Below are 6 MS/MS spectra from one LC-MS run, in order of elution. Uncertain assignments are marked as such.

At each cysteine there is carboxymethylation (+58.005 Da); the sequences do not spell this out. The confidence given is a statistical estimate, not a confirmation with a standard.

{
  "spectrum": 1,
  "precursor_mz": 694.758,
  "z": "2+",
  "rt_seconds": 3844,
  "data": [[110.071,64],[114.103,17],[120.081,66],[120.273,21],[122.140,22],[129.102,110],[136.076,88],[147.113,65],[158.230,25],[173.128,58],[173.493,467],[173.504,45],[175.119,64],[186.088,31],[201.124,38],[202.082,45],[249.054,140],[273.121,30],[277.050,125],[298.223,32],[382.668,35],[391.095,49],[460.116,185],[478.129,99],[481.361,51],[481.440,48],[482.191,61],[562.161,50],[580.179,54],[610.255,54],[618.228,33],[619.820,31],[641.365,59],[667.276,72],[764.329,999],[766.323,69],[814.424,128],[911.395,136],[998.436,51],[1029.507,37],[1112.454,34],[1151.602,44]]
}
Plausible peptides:
1) DCNSFPGGASSCK 99%
Mods: only the fixed ones
Cleavages seen: 8 of 12
Measured neutral mass: 1387.501 Da
What each peak is:
120.081 → Imm-F
129.102 → y(1)-H2O
147.113 → y(1)
186.088 → GGA internal
202.082 → NS internal
249.054 → a(2)
273.121 → GGAS internal
277.050 → b(2)
382.668 → y(8)++
391.095 → b(3)
460.116 → b(4)-H2O
478.129 → b(4)
482.191 → y(4)
610.255 → y(6)
667.276 → y(7)
764.329 → y(8)
911.395 → y(9)
998.436 → y(10)
1112.454 → y(11)

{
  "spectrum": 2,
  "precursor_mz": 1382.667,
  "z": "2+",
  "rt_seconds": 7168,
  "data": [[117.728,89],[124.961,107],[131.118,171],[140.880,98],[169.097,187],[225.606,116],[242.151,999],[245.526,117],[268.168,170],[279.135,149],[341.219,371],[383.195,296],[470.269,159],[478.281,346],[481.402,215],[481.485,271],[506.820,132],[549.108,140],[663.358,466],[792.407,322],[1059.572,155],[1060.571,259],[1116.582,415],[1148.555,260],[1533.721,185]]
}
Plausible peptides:
1) LQVEPAVDTSGVQCYGPGIEGQGVFR 90%
Mods: only the fixed ones
Cleavages seen: 8 of 25
Measured neutral mass: 2763.319 Da
What each peak is:
169.097 → PA internal
242.151 → b(2)
268.168 → PAV internal
341.219 → b(3)
383.195 → PAVD internal
470.269 → b(4)
478.281 → y(4)
663.358 → y(6)
792.407 → y(7)
1059.572 → y(10)
1116.582 → y(11)

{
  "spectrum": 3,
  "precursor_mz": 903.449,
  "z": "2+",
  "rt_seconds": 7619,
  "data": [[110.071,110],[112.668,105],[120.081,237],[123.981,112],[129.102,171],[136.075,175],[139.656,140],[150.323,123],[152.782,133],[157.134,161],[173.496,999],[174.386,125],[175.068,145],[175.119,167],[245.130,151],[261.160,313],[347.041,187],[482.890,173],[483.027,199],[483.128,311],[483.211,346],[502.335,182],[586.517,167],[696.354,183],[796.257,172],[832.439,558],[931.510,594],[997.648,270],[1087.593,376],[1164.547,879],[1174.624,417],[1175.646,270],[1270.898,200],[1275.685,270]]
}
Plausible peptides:
1) AINCATSGVVGLVNCLR 90%
Mods: only the fixed ones
Cleavages seen: 6 of 16
Measured neutral mass: 1804.883 Da
What each peak is:
157.134 → a(2)
175.119 → y(1)
832.439 → y(7)
931.510 → y(8)
1087.593 → y(10)
1174.624 → y(11)
1275.685 → y(12)

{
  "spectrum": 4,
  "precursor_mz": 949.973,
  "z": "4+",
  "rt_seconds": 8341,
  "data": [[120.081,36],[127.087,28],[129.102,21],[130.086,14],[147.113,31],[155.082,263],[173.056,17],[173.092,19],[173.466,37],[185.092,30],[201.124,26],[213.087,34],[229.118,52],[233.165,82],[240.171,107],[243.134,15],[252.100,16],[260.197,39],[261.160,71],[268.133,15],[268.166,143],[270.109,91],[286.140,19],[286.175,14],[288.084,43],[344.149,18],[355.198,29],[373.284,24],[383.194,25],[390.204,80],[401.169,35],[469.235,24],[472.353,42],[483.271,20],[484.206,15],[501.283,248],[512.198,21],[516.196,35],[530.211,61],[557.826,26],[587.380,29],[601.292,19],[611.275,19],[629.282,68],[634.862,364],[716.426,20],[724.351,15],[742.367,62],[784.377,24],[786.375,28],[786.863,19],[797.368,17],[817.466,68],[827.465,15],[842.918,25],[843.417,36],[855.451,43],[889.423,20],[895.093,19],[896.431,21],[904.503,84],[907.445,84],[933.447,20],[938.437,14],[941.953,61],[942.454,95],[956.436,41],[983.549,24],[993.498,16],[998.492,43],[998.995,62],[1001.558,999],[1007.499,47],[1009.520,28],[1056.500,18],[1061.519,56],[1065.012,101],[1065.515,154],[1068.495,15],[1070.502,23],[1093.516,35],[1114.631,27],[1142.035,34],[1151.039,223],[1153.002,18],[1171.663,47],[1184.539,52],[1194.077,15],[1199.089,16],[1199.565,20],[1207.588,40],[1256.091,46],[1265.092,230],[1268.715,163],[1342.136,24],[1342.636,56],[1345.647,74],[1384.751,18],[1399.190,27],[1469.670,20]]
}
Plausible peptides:
1) FLELGKEEDFHPELESLDGDLDPGLPSTEDVILK 99%
Mods: none
Cleavages seen: 24 of 33
Measured neutral mass: 3795.863 Da
What each peak is:
120.081 → Imm-F
127.087 → PG-CO internal
129.102 → y(1)-H2O
130.086 → y(1)-NH3
147.113 → y(1)
155.082 → PG internal
173.056 → DG internal
185.092 → PS internal
201.124 → SL internal
213.087 → DP internal
229.118 → LD internal
233.165 → a(2)
243.134 → LE internal
260.197 → y(2)
261.160 → b(2)
268.166 → PGL internal
270.109 → DPG internal
286.140 → LDG internal
288.084 → DGD internal
344.149 → DLD internal
355.198 → GLPS internal
373.284 → y(3)
383.194 → LDPG internal
390.204 → b(3)
401.169 → LDGD internal
469.235 → PELE internal
472.353 → y(4)
501.283 → y(9)++
530.211 → PSTED internal
557.826 → y(10)++
587.380 → y(5)
629.282 → PSTEDV internal
634.862 → y(12)++
716.426 → y(6)
786.375 → b(13)++
817.466 → y(7)
842.918 → b(14)++
843.417 → b(14)++ iso1
895.093 → b(24)+++
904.503 → y(8)
907.445 → b(15)++
941.953 → b(16)-H2O++
942.454 → b(16)-NH3++
983.549 → y(9)-H2O
998.492 → b(17)-H2O++
998.995 → b(17)-NH3++
1001.558 → y(9)
1007.499 → b(17)++
1056.500 → b(18)-NH3++
1061.519 → b(9)
1065.012 → b(18)++
1065.515 → b(18)++ iso1
1093.516 → b(19)++
1114.631 → y(10)
1142.035 → b(20)-H2O++
1151.039 → b(20)++
1171.663 → y(11)
1207.588 → b(21)++
1256.091 → b(22)-H2O++
1265.092 → b(22)++
1268.715 → y(12)
1342.136 → b(24)++
1342.636 → b(24)++ iso1
1345.647 → b(11)

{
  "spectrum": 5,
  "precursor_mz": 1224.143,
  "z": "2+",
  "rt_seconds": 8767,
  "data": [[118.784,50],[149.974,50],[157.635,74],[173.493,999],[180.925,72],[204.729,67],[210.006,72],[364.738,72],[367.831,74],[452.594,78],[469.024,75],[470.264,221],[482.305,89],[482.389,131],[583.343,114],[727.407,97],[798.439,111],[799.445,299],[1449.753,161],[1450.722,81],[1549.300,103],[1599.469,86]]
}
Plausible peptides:
1) DLLGAISGIASPYTTSTPNINSVR 60%
2) another sequence or form 40%
Measured neutral mass: 2446.271 Da
What each peak is:
470.264 → b(5)
583.343 → b(6)
727.407 → b(8)
799.445 → y(7)
1449.753 → y(13)

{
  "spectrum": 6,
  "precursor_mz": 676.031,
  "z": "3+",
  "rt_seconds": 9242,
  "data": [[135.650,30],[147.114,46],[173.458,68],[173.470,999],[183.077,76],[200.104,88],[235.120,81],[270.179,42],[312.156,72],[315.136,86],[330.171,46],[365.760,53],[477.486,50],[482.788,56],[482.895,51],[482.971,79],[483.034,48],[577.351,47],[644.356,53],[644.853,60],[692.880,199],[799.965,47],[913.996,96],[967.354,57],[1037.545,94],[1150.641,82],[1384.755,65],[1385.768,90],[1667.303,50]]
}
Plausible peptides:
1) AQDITLPHLCSVLLAFAR 90%
Mods: only the fixed ones
Cleavages seen: 7 of 17
Measured neutral mass: 2025.071 Da
What each peak is:
183.077 → b(2)-NH3
200.104 → b(2)
312.156 → DIT-H2O internal
315.136 → b(3)
330.171 → DIT internal
577.351 → y(5)
644.356 → y(11)++
644.853 → y(11)++ iso1
692.880 → y(12)++
913.996 → y(16)++
1037.545 → y(9)
1150.641 → y(10)
1384.755 → y(12)
1385.768 → y(12) iso1

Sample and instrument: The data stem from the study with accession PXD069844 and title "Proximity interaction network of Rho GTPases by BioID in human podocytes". organism=Homo sapiens. The sample: material: immortalized podocytes, streptavidin pulldown; treatment: BioID bait Rac1; genotype: nucleotide-free mutant. The protease used was trypsin. Acquisition was done on Orbitrap Fusion.